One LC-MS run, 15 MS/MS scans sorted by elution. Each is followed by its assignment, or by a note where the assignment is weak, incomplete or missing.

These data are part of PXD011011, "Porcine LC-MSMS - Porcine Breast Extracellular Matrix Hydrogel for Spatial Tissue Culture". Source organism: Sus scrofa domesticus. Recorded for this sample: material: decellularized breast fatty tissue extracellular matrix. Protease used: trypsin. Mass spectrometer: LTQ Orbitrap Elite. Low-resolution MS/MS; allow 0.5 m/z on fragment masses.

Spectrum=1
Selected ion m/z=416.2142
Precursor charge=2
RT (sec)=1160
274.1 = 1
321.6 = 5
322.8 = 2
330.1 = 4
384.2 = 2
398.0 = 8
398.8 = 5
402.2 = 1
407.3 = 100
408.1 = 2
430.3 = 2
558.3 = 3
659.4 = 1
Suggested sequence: GDTGAP(ox)GLK
How sure: low
Close rivals: none in contention
Fragment annotation: b3 at 274.1, y7^2 at 330.1, b5-H2O at 384.2, b5 at 402.2, parent-H2O^2 at 407.3, y4 at 430.3, y6 at 558.3

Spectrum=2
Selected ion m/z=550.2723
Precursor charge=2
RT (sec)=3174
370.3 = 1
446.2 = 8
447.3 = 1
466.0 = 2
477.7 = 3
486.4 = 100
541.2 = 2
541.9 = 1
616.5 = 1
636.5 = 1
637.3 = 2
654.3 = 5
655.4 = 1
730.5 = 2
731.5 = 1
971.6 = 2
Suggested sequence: GAP(ox)GANGLP(ox)GEK
How sure: low
Close rivals: none in contention
Fragment annotation: y4 at 446.2, y4 iso1 at 447.3, y10^2 at 486.4, b8-NH3 at 637.3, b8 at 654.3, b8 iso1 at 655.4

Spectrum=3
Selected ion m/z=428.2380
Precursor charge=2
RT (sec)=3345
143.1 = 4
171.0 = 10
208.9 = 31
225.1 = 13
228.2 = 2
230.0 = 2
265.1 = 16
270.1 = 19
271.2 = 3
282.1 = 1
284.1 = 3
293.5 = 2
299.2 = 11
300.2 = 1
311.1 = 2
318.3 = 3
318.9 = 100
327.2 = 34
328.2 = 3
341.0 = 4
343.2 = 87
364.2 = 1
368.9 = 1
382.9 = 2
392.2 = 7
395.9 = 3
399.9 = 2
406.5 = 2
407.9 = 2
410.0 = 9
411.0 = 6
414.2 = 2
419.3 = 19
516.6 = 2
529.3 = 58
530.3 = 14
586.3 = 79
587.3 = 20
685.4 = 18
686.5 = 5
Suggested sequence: GLVGPP(ox)GSR
How sure: moderate
Close rivals: none in contention
Fragment annotation: a2 at 143.1, b2 at 171.0, y5^2 at 265.1, b3 at 270.1, a4 at 299.2, y3 at 318.9, b4 at 327.2, y7^2 at 343.2, parent-H2O^2 at 419.3, y5 at 529.3, y5 iso1 at 530.3, y6 at 586.3, y6 iso1 at 587.3, y7 at 685.4, y7 iso1 at 686.5

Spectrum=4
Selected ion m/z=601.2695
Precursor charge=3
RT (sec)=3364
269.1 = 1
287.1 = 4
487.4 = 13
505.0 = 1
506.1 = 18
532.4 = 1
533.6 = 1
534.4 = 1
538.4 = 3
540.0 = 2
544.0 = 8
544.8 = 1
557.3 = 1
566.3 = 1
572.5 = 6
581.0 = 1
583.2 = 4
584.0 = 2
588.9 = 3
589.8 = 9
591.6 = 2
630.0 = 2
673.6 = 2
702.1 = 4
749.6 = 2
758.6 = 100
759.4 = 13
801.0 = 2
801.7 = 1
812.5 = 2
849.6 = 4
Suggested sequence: DGNP(ox)GSDGLP(ox)GRDGAP(ox)GSK
How sure: low
Close rivals: none in contention
Fragment annotation: b3 at 287.1, y10^2 at 487.4, y16^3 at 506.1, y12^2 at 572.5, y13^2 at 630.0, y14^2 at 673.6, y15^2 at 702.1, y16-H2O^2 at 749.6, y16^2 at 758.6

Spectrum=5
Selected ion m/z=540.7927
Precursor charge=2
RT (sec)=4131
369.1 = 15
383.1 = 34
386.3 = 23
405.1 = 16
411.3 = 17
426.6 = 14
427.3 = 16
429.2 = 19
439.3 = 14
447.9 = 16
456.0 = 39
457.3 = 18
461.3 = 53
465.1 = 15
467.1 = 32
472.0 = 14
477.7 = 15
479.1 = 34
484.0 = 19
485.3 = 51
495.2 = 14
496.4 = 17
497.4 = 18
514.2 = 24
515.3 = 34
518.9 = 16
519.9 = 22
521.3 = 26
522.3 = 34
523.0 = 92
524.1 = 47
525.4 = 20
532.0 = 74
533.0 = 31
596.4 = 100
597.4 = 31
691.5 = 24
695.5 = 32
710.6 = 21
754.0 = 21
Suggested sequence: GISGAVGPP(ox)GPR
How sure: very low
Close rivals: none in contention
Fragment annotation: b5 at 386.3, y10^2 at 456.0, b6 at 485.3, y5-H2O at 521.3, parent-H2O^2 at 532.0, y6 at 596.4, y6 iso1 at 597.4, y7 at 695.5

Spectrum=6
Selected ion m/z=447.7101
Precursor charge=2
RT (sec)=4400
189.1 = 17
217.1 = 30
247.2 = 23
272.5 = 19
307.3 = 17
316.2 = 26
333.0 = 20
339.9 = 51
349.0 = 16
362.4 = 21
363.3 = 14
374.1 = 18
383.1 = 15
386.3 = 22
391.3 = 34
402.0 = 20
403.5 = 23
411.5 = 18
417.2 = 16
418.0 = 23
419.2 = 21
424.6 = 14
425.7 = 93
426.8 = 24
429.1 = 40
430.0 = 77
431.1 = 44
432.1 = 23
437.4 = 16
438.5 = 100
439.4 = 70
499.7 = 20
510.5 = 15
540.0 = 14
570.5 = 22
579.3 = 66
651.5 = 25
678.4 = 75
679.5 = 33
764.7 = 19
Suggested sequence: SEVC(cam)FPR
How sure: high
Close rivals: none in contention
Mods: carbamidomethylation on C4 | Specificity: one end was not made by the enzyme
Fragment annotation: a2 at 189.1, b2 at 217.1, b3 at 316.2, y5^2 at 339.9, parent-H2O^2 at 438.5, y4 at 579.3, y5 at 678.4, y5 iso1 at 679.5

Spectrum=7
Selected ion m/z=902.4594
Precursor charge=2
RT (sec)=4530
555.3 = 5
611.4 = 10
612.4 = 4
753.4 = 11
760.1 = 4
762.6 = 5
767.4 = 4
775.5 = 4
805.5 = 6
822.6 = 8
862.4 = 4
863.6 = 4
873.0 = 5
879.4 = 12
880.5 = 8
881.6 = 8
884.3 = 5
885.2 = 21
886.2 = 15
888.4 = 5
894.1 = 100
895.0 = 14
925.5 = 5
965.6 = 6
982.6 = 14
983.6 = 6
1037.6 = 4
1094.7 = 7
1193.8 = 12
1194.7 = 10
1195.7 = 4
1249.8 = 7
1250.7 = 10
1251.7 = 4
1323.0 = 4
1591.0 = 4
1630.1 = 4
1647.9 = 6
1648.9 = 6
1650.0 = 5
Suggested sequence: RGPNGEVGSAGPP(ox)GPP(ox)GLR
How sure: moderate
Close rivals: none in contention
Fragment annotation: y5 at 555.3, b6 at 611.4, b8 at 767.4, y8-NH3 at 805.5, y8 at 822.6, y9 at 879.4, y9 iso1 at 880.5, b10 at 925.5, b11-NH3 at 965.6, b11 at 982.6, b11 iso1 at 983.6, y11 at 1037.6, y12 at 1094.7, y13 at 1193.8, y13 iso1 at 1194.7, b14 at 1249.8, y17 at 1591.0, y18 at 1647.9, y18 iso1 at 1648.9

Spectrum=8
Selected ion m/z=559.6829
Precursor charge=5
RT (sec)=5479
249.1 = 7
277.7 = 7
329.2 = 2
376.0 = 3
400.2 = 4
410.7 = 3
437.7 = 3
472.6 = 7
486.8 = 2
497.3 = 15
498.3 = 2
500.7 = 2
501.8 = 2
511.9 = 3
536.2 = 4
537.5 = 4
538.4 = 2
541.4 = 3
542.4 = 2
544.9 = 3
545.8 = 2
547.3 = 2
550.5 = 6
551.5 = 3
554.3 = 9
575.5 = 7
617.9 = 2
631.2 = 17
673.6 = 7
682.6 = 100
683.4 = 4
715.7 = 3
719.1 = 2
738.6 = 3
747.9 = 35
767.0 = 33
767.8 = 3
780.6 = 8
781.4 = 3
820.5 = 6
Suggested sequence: GHNGLQGLPGLAGHHGDQGAP(ox)GPVGPAGPR
How sure: very low
Close rivals: GHNGLQGLP(ox)GLAGHHGDQGAPGPVGPAGPR - very low
Positional isomers that this scan does not fully resolve.
Fragment annotation for the leading candidate: y3 at 329.2, y4 at 400.2, y5 at 497.3, y5 iso1 at 498.3, y6 at 554.3, b22^3 at 682.6, b24^3 at 747.9, b25^3 at 767.0

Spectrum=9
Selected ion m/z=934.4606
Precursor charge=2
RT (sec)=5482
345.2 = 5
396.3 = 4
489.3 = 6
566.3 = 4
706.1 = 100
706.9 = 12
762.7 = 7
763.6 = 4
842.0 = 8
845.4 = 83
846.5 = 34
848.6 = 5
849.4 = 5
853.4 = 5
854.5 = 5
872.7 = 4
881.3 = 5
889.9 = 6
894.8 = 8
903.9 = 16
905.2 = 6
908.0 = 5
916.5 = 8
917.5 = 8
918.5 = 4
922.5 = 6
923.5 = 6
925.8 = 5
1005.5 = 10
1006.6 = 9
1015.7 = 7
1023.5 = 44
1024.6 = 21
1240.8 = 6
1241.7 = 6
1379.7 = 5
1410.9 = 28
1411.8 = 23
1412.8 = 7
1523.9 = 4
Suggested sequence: GETGLP(ox)GPQGIP(ox)GSVGSP(ox)GR
How sure: low
Close rivals: none in contention
Fragment annotation: y5 at 489.3, y15^2 at 706.1, y16^2 at 762.7, y9 at 845.4, y9 iso1 at 846.5, b9 at 853.4, b11-H2O at 1005.5, y11 at 1015.7, b11 at 1023.5, b11 iso1 at 1024.6, y13 at 1240.8, y13 iso1 at 1241.7, b15 at 1379.7, y15 at 1410.9, y15 iso1 at 1411.8

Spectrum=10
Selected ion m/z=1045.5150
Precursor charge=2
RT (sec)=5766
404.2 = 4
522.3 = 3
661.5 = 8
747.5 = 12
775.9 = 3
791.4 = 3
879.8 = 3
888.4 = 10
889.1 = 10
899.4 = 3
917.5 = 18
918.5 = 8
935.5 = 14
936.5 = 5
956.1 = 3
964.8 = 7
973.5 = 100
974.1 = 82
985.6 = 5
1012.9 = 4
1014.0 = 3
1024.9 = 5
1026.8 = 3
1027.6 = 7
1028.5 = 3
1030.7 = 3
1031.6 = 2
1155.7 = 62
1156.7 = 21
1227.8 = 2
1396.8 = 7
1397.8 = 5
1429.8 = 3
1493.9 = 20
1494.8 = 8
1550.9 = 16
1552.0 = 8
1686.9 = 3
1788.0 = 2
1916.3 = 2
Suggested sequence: GSP(ox)GPQGPP(ox)GAP(ox)GPGGISGITGAR
How sure: very low
Close rivals: none in contention
Fragment annotation: y4 at 404.2, b6-H2O at 522.3, y7 at 661.5, y17^2 at 747.5, y18^2 at 775.9, y10 or y20^2 at 888.4, b11-H2O at 917.5, b11 at 935.5, b11 iso1 at 936.5, y22^2 at 973.5, y11 at 985.6, y13 at 1155.7, y13 iso1 at 1156.7, y16 at 1396.8, y16 iso1 at 1397.8, b17 at 1429.8, y17 at 1493.9, y17 iso1 at 1494.8, y18 at 1550.9, y18 iso1 at 1552.0, b20 at 1686.9, b21 at 1788.0

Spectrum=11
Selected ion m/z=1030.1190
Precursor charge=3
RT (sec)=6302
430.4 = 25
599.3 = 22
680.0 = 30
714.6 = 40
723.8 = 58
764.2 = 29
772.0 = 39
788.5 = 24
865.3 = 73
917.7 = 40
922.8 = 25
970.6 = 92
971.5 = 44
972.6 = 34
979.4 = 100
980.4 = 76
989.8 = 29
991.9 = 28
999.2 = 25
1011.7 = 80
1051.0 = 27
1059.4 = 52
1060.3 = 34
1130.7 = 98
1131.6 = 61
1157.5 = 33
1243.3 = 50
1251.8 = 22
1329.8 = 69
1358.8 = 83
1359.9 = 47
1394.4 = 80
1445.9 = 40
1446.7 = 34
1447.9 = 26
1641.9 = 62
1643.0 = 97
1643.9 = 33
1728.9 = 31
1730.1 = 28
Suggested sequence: VPAGEC(cam)C(cam)PVC(cam)PEGEVSPTDQETTGVEGPK with an M+2 precursor
How sure: low
Close rivals: VPAGEC(cam)C(cam)PVC(cam)PEGEVSPTDQ(deam)ETTGVEGPK with an M+1 precursor - very low
The extra dalton could be deamidation or an isotope peak.
Fragment annotation for the leading candidate: y4 at 430.4, y13^2 at 680.0, y14^2 at 723.8, y15-H2O^2 at 764.2, b14^2 at 772.0, y8 at 788.5, b16^2 at 865.3, y9 at 917.7, b9 at 970.6, b9 iso1 at 971.5, y19^2 at 979.4, y20^2 at 1059.4, b10 at 1130.7, b10 iso1 at 1131.6, y22^2 at 1157.5, y13 at 1358.8, y13 iso1 at 1359.9, y27^2 or y14 at 1445.9, b15 at 1641.9, b16 at 1728.9, b16 iso1 at 1730.1

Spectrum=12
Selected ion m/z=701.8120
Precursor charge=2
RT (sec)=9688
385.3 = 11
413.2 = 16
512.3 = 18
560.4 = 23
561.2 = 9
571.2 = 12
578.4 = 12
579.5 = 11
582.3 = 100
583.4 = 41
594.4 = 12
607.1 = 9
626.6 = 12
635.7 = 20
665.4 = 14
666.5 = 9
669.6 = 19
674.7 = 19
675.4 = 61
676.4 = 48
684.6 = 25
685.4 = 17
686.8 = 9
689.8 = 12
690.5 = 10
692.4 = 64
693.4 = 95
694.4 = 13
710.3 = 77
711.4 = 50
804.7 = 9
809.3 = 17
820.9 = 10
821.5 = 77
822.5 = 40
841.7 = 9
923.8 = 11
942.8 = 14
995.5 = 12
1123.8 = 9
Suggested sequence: DYDSLVQPGFFD
How sure: moderate
Close rivals: none in contention
Fragment annotation: y5 at 582.3, y5 iso1 at 583.4, b5 at 594.4, b6-H2O at 675.4, y6 at 710.3, y7 at 809.3, b7 at 821.5, b7 iso1 at 822.5

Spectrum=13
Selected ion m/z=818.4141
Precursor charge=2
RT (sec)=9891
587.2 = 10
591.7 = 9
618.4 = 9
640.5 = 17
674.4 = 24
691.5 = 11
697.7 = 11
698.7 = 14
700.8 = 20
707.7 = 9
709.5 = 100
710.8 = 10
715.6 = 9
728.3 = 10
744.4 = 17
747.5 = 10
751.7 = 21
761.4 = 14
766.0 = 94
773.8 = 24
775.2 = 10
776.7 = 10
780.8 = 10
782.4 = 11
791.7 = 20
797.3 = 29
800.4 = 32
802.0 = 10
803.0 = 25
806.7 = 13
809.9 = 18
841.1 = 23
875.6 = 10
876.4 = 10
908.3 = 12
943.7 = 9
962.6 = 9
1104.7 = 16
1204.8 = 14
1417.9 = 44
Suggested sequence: DVFGLAASSDQLNVIS
How sure: high
Close rivals: none in contention
Mods: none | Specificity: one end was not made by the enzyme
Fragment annotation: b7 at 674.4, b8 at 761.4, parent-H2O^2 at 809.9, y8 at 875.6, y9 at 962.6, y11 at 1104.7, b12 at 1204.8, b14 at 1417.9

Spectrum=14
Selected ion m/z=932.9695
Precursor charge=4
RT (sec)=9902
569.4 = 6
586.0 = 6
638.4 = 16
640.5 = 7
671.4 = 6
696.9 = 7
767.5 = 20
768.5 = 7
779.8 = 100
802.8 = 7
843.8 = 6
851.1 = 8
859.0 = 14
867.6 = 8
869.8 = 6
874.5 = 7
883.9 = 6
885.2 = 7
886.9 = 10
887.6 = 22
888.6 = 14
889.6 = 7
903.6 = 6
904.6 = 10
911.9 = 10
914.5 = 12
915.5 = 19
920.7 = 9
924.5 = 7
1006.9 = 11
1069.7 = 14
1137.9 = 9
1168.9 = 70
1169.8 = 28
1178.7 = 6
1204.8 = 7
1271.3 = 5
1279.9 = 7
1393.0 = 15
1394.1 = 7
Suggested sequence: FVDVIHTDAAPIIPNLGFGM(ox)SQTVGHLDFFPN(deam)GGK
How sure: low
Close rivals: FVDVIHTDAAPIIPNLGFGM(ox)SQTVGHLDFFPNGGK with an M+1 precursor - very low; FVDVIHTDAAPIIPNLGFGMSQTVGHLDFFP(ox)NGGK with an M+1 precursor - very low
Fragment annotation for the leading candidate: b12^2 at 640.5, y7 at 767.5, y7 iso1 at 768.5, y22^3 at 779.8, b15^2 at 802.8, b16^2 at 859.0, b17^2 or y25^3 at 887.6, b10 at 1069.7, y22^2 at 1168.9, b12 at 1279.9, b13 or y27-H2O^2 at 1393.0

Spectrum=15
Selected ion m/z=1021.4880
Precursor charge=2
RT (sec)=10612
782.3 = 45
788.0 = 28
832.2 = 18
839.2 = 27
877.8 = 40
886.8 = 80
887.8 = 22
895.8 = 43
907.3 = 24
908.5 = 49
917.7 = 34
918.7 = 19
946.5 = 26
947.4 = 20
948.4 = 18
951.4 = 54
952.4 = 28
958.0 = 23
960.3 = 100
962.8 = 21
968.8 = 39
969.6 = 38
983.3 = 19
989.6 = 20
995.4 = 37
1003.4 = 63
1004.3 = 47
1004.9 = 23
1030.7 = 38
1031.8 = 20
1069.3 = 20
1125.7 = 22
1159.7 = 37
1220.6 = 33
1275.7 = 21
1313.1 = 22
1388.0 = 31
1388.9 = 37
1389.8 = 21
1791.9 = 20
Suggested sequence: RLDFTGNLIEDIEDGTFS
How sure: moderate
Close rivals: none in contention
Fragment annotation: b16^2 at 895.8, b8 at 917.7, b8 iso1 at 918.7, b9 at 1030.7, b9 iso1 at 1031.8, y10 at 1125.7, b10 at 1159.7, b12 at 1388.0